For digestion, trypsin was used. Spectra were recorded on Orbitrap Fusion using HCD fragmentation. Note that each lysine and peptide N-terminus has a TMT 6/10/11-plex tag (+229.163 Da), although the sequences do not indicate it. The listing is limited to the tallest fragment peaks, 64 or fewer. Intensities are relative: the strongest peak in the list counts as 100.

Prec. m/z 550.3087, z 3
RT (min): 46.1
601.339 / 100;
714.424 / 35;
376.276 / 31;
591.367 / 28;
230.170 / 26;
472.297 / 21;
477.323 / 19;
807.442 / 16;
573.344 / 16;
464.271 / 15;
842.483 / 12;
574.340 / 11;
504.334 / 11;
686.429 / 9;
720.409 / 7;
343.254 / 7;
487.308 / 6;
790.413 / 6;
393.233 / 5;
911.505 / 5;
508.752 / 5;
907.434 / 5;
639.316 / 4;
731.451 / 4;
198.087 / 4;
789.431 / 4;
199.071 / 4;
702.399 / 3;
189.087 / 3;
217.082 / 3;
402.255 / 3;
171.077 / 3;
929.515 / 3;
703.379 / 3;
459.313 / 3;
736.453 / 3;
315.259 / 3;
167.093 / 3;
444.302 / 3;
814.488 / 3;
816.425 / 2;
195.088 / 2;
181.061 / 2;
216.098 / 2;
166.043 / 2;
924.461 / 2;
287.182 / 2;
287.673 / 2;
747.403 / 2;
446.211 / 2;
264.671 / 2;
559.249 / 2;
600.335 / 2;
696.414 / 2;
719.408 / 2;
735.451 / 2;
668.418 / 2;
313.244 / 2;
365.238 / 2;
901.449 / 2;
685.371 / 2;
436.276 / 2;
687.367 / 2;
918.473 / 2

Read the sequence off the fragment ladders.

The precursor at m/z 550.3087 with charge 3+ has a neutral mass of 1647.904 Da.

y ladder (C-terminus first), start = water + proton (19.018):
y1 376.276: +357.258 = K(+229.16)
y2 477.323: +101.047 = T
y3 591.367: +114.044 = N
y4 720.409: +129.042 = E
y5 807.442: +87.033 = S
What is left from the last y ion to MH+: 841.47 = a gap (residues unknown)

Reading the b ions from the N-terminus, with a proton (1.007) as the start:
b1 343.254: +342.247 = L/I with the terminal +229.16
b2 472.297: +129.043 = E
b3 601.339: +129.042 = E
b4 714.424: +113.085 = L/I
b5 842.483: +128.059 = Q
b6 929.515: +87.032 = S

Answer: the peptide is LEEIQSENTK, with calculated mass 1647.909 Da. Note that the steps do not separate L from I.

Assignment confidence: 99%
Interpreted peaks: internal SE-CO = 189.09, internal QS-H2O = 198.09, internal SE-H2O = 199.07, internal QS = 216.10, internal SE = 217.08, intact tag = 230.17, y3-H2O(2+) = 287.18, y3-NH3(2+) = 287.67, a1 = 315.26, b1 = 343.25, y1 = 376.28, a2 = 444.30, y2-H2O = 459.31, b2 = 472.30, y2 = 477.32, a3 = 573.34, y3-NH3 = 574.34, y3 = 591.37, b3 = 601.34, a4 = 686.43, b4-H2O = 696.41, y4-H2O = 702.40, y4-NH3 = 703.38, b4 = 714.42, y4 = 720.41, y5-H2O = 789.43, y5-NH3 = 790.41, y5 = 807.44, a5 = 814.49, b5 = 842.48, b6-H2O = 911.51, y6-NH3 = 918.47, b6 = 929.52